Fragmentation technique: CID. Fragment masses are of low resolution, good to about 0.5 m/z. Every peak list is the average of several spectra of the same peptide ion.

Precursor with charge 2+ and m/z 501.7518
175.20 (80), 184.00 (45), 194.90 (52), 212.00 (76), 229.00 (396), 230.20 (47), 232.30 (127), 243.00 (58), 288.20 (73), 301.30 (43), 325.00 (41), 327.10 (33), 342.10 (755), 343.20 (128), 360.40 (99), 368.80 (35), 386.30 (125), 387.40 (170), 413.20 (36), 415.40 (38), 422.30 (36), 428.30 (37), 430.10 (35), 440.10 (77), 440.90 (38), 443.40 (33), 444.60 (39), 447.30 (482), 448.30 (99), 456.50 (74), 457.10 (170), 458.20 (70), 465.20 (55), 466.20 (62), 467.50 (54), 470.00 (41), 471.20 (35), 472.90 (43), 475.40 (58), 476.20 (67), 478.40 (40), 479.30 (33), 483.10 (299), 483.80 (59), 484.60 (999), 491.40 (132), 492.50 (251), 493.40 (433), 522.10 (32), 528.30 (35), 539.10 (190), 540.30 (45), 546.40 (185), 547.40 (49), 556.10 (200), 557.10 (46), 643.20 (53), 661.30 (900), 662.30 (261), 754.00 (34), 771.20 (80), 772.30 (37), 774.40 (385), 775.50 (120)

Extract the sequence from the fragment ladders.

The neutral mass calculated from the precursor m/z 501.7518 and charge 2+ is 1001.489 Da.

y ions, from the C-terminus, starting at water plus a proton (19.018):
y1 175.20: +156.18 = R
y2 232.30: +57.10 = G
y3 360.40: +128.10 = K/Q
y4 447.30: +86.90 = S
y5 546.40: +99.10 = V
y6 661.30: +114.90 = D
y7 774.40: +113.10 = L/I
Intact peptide (MH+) less the final y ion: 228.10 = maybe D + L/I, or E + V, or M + P, or N + N; order not shown

We read the b series from the N-terminus, starting from a proton (1.007):
b2 229.00: +227.99 = maybe D + L/I, or E + V, or M + P, or N + N; order not shown
b3 342.10: +113.10 = L/I
b4 457.10: +115.00 = D
b5 556.10: +99.00 = V
b7 771.20: +215.10 = maybe K/Q + S, or N + T; order not shown
Delta mass, final b ion to full peptide (MH+ minus water): 213.29 = maybe G + R, or N + V; order not shown

The steps fix <227.99>LDVS(K/Q)GR, where a mass stands for residues that they leave open. L = Leu or Ile.

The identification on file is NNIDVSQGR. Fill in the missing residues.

227.99: NN, 228.086 by calculation
Whole peptide: calculated 1001.489 Da, measured 1001.489.

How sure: confident
Explained peaks:
mz,ion
175.20,y(1)
212.00,b(2)-NH3
229.00,b(2)
232.30,y(2)
325.00,b(3)-NH3
342.10,b(3)
360.40,y(3)
440.10,b(4)-NH3
447.30,y(4)
448.30,y(4) M+1
457.10,b(4)
458.20,b(4) M+1
492.50,prec-H2O++
539.10,b(5)-NH3
546.40,y(5)
547.40,y(5) M+1
556.10,b(5)
557.10,b(5) M+1
661.30,y(6)
662.30,y(6) M+1
771.20,b(7)
772.30,b(7) M+1
774.40,y(7)
775.50,y(7) M+1